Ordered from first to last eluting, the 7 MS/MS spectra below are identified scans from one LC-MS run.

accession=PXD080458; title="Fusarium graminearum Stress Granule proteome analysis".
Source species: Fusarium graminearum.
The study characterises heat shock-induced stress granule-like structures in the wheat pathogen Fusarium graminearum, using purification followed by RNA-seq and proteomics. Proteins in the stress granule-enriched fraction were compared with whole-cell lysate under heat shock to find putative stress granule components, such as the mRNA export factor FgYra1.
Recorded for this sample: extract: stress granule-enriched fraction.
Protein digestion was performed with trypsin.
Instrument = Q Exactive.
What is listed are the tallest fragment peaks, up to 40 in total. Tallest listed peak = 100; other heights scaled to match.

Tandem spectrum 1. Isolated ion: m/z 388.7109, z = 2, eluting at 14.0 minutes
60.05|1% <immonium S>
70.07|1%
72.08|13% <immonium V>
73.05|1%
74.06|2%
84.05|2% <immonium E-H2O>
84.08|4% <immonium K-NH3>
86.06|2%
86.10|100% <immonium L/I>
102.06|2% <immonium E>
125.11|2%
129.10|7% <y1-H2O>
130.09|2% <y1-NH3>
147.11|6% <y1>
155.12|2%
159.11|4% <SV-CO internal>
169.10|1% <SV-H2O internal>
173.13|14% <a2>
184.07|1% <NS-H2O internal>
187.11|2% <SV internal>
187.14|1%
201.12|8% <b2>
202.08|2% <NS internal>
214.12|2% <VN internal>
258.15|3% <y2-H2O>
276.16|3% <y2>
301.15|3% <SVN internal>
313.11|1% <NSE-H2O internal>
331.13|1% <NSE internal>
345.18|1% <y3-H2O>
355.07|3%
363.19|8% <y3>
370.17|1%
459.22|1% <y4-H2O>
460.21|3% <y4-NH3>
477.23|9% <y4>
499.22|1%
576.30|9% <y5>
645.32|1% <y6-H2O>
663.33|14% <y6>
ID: LSVNSEK [0.99]
Calculated mass: 775.4076 Da; Protein's organism: Gibberella zeae

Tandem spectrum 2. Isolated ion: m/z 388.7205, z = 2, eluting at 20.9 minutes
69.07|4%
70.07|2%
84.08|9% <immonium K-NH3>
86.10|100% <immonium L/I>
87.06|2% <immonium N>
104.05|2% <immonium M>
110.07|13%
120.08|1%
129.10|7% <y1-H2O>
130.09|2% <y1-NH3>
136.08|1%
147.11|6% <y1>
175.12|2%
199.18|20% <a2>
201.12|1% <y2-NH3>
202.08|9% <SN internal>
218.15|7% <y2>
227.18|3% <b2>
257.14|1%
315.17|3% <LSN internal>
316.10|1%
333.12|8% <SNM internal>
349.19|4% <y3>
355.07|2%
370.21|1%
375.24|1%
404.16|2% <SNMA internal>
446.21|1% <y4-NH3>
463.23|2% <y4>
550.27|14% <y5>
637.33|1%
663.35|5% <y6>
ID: ILSNMAK [0.99]
Calculated mass: 775.4262 Da; Protein's organism: Gibberella zeae

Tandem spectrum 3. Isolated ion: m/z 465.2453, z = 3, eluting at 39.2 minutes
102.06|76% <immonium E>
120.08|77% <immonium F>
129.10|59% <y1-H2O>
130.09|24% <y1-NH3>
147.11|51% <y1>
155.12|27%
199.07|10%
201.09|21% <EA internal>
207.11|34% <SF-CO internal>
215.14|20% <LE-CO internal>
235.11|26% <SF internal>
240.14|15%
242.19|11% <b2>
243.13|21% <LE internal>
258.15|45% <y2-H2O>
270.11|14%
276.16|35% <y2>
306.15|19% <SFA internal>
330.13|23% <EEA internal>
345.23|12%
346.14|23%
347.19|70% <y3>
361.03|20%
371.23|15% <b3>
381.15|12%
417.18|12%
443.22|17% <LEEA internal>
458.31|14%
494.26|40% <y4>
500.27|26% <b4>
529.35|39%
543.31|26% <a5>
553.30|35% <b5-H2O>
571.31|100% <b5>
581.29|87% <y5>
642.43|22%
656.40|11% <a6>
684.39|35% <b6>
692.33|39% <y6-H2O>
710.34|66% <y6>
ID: KLEEALESFAEK [0.99]
Calculated mass: 1392.7137 Da

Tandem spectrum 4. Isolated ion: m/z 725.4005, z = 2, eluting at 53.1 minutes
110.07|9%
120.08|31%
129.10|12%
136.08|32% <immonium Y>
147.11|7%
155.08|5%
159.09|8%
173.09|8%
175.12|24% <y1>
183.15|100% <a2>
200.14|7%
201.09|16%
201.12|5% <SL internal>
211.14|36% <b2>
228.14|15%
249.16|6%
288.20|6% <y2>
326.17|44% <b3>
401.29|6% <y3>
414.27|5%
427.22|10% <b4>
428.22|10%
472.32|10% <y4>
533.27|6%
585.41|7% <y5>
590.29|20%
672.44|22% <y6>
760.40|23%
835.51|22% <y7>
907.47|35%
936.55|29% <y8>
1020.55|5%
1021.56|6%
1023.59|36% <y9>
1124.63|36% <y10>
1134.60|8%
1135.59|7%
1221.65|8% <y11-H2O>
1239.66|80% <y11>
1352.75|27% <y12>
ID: PLDTSTYSLALLR [0.99]
Calculated mass: 1448.7875 Da; Protein's organism: Gibberella zeae

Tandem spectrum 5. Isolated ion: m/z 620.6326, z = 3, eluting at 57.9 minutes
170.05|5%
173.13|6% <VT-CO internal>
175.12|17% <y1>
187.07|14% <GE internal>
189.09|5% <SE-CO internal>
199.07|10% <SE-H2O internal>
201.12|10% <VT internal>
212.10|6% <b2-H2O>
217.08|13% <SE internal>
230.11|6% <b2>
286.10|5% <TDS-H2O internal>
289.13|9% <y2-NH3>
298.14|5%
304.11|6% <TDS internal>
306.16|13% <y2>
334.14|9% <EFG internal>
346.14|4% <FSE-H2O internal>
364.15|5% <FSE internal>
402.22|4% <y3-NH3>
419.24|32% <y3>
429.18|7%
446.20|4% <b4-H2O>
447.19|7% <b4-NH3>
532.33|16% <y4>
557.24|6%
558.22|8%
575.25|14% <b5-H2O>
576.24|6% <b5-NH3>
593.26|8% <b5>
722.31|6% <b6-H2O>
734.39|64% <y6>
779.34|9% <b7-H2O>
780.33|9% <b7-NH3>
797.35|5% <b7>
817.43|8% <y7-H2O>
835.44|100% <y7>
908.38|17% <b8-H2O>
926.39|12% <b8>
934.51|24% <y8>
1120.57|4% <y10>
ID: QTFSEFGEVTDSIIMR [0.99]
Calculated mass: 1858.8771 Da; Protein's organism: Gibberella zeae

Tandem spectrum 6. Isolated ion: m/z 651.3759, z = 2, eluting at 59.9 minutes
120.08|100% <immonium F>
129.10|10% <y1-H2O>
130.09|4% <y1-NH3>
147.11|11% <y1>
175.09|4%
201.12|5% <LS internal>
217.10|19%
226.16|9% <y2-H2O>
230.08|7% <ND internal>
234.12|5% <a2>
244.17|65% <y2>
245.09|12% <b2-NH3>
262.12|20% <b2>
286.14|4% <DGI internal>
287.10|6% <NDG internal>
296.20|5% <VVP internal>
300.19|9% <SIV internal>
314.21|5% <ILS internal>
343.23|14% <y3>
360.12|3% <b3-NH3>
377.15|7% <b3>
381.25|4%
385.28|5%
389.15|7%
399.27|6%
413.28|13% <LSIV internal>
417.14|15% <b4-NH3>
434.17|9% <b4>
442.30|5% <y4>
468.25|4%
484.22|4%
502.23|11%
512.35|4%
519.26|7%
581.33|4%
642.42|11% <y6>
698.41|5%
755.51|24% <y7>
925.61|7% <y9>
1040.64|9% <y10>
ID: FNDGILSIVVPK [0.99]
Calculated mass: 1300.7391 Da; Protein's organism: Gibberella zeae

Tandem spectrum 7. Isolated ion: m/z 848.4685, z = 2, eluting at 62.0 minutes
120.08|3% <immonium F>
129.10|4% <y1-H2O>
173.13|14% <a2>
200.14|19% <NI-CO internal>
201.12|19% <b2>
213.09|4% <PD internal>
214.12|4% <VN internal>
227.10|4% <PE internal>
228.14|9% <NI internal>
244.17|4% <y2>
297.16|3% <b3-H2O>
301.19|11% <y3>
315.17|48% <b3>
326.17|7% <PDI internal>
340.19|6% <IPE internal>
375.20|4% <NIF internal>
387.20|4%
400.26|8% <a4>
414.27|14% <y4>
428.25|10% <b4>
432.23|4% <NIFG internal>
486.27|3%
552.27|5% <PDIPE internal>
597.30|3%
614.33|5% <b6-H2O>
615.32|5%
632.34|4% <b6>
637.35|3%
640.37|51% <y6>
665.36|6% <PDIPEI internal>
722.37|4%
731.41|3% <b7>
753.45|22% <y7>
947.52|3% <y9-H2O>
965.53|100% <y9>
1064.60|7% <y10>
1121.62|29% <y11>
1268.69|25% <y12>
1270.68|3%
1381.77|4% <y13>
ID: TVNIFGVPDIPEIGPK [0.99]
Calculated mass: 1694.9243 Da; Protein's organism: Gibberella zeae